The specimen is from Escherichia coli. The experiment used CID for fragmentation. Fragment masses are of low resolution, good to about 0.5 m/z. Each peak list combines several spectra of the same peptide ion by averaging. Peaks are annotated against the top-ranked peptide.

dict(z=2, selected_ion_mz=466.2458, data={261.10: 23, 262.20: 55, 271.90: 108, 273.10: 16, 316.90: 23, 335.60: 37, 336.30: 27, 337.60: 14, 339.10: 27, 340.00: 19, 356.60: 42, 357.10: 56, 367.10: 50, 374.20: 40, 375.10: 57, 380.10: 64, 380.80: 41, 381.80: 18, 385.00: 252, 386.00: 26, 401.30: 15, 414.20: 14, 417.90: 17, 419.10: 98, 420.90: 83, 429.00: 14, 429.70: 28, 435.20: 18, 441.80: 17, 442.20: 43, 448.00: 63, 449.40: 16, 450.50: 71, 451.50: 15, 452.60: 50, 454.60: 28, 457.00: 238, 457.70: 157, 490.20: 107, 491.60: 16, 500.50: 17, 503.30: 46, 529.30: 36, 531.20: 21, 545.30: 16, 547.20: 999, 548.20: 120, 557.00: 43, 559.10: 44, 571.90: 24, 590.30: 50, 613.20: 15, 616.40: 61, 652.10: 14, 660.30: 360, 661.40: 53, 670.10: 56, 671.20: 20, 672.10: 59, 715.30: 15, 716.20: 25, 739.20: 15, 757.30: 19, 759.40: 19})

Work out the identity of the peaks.
y2 262.20, b3 271.90, b4-H2O 367.10, y3 375.10, b4 385.00, b4 iso1 386.00, b5 442.20, precursor-H2O++ 457.00, y4 490.20, y5 547.20, y5 iso1 548.20, y6 660.30, y6 iso1 661.40, b7 670.10, b7 iso1 671.20

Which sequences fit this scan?
- GDVIGDLSR (99%)

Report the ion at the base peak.
m/z 547.20 corresponds to y5, i.e. the last 5 residues (GDLSR), charge 1+.

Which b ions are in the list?
b3, b4, b5 and b7.

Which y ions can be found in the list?
y2, y3, y4, y5 and y6.

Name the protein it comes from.
Elongation factor G (fusA, P0A6M8), residues 629 to 637.